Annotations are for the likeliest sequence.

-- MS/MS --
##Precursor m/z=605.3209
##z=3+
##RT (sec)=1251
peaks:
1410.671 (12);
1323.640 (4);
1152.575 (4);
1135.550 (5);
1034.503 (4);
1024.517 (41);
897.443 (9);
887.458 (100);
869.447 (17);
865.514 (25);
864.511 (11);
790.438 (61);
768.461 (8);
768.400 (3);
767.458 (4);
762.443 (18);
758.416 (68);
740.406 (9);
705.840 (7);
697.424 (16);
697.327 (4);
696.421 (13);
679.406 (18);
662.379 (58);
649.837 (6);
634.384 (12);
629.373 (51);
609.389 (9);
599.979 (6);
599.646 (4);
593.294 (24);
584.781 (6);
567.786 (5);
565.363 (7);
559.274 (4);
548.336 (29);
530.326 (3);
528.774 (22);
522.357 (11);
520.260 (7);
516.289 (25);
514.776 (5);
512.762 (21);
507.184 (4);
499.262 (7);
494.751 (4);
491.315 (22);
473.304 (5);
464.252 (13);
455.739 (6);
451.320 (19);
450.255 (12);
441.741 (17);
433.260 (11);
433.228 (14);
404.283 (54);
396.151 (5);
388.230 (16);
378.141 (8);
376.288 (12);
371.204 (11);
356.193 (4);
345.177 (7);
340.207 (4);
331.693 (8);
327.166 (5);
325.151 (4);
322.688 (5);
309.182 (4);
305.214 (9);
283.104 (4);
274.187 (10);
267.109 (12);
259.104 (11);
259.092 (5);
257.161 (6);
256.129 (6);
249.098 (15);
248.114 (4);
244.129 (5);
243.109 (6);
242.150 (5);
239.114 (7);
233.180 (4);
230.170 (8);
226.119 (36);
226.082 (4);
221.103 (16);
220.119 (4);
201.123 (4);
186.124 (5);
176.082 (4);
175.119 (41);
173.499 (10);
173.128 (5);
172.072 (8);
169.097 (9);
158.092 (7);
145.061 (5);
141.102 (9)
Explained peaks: 175.12 (y1 +R), 274.19 (y2 +V), 388.23 (y3 +N), 516.29 (y4 +Q), 629.37 (y5 +L), 758.42 (y6 +E), 887.46 (y7 +E), 1024.52 (y8 +H), 512.76 (y8^2), 1152.58 (y9 +Q), 1323.64 (y11 +GN), 1410.67 (y12 +S), 705.84 (y12^2), 404.28 (b1 +(tmtpro)-V), 491.32 (b2 +S), 548.34 (b3 +G), 662.38 (b4 +N), 790.44 (b5 +Q), 464.25 (b6^2 +H), 528.77 (b7^2 +E), 593.29 (b8^2 +E), 649.84 (b9^2 +L), 158.09 (y1-17), 257.16 (y2-17), 371.20 (y3-17), 499.26 (y4-17), 740.41 (y6-18), 869.45 (y7-18), 1135.55 (y9-17), 567.79 (y9-18^2), 697.33 (y12-17^2), 473.30 (b2-18), 530.33 (b3-18), 455.74 (b6-17^2), 520.26 (b7-17^2), 584.78 (b8-17^2), 376.29 (a1), 634.38 (a4), 762.44 (a5), 599.65 (p-17^3), 145.06 (internal SG), 172.07 (internal GN), 239.11 (internal HE-28), 242.15 (internal LQ), 243.11 (internal NQ), 249.10 (internal HE-18), 259.09 (internal EE), 259.10 (internal SGN), 267.11 (internal HE), 356.19 (internal LQN), 378.14 (internal HEE-18), 396.15 (internal HEE), 305.21 (cleaved tag), 599.98 (p-17^3+i)
Proposed sequence: (tmtpro)-VSGNQHEELQNVR [99%]
Elemental formula: C69[13C]7H125N23[15N]2O26
Mass error: +0.3 ppm
Matched intensity: 70%
Bonds covered: 12 of 12
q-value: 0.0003
Source protein: Atlastin-1 (Atl1, Q6PST4)
Residues: 242-254
Taxon: Rattus norvegicus
Residues whose order the peaks leave open: none

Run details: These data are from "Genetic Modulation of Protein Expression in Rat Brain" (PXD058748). Material from Rattus norvegicus was analysed. Conditions of this sample: material: whole brain. Protease used: trypsin. Acquisition: HCD on Orbitrap Fusion.